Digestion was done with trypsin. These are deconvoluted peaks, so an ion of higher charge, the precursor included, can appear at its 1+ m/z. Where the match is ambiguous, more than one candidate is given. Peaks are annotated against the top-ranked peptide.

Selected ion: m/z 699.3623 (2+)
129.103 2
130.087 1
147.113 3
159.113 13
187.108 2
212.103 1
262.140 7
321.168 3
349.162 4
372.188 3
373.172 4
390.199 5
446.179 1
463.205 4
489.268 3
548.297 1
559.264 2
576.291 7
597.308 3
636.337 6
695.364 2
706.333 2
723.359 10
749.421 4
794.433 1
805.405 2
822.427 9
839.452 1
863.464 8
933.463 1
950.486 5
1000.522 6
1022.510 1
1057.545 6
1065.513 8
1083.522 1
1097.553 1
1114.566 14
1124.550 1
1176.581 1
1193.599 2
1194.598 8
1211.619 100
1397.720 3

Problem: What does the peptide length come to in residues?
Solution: 13 residues in total.

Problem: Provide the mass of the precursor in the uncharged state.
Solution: First m/z − 1.00728, then × 2: 1396.710 Da.

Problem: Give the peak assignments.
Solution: y1-H2O (129.103), y1-NH3 (130.087), y1 (147.113), a2 (159.113), b2 (187.108), int. PGG (212.103), y2 (262.140), int. PGGH (349.162), y3-H2O (372.188), y3-NH3 (373.172), y3 (390.199), int. PGGHN (463.205), y4 (489.268), int. PGGHNL (576.291), y11-H2O 2+ (597.308), y5 (636.337), y6 (749.421), y7 (863.464), y8 (1000.522), y9 (1057.545), y10 (1114.566), y11-H2O (1193.599), y11-NH3 (1194.598), y11 (1211.619), prec (1397.720)

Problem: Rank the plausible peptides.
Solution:
1. SVPGGHNLFVQDK (high)

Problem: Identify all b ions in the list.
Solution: b2.